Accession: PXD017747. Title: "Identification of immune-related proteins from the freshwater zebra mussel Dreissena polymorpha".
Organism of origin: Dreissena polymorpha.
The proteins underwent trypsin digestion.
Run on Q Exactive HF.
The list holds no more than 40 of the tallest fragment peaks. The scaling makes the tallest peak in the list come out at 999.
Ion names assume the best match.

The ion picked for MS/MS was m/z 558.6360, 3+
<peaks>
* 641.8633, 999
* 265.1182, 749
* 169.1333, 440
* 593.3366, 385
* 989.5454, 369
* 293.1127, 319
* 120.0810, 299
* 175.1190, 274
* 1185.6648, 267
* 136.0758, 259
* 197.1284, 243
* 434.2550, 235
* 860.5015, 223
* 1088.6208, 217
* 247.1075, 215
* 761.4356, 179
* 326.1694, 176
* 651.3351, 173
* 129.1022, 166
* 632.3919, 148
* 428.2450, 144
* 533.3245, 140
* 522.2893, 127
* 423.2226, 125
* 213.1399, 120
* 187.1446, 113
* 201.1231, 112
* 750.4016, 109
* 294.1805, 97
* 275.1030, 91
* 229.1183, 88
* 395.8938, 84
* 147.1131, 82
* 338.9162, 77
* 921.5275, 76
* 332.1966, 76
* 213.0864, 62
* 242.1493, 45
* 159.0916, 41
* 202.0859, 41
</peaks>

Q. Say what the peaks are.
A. 641.8633 = y11++, 265.1182 = a2, 169.1333 = int. VP-CO, 593.3366 = y10++, 989.5454 = y8, 293.1127 = b2, 175.1190 = y1, 1185.6648 = y10, 136.0758 = immonium Y, 197.1284 = int. VP, 434.2550 = y3, 860.5015 = y7, 1088.6208 = y9, 761.4356 = y6, 326.1694 = int. PVE, 651.3351 = int. PPVEVE, 632.3919 = y5, 428.2450 = y11+++, 533.3245 = y4, 522.2893 = int. PPVEV, 423.2226 = int. PPVE, 201.1231 = int. VE-CO, 750.4016 = b13++, 294.1805 = int. VPP, 275.1030 = b2-H2O, 229.1183 = int. VE

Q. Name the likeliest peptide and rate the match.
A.
1. EYVPPVEVEVVMKR (secure)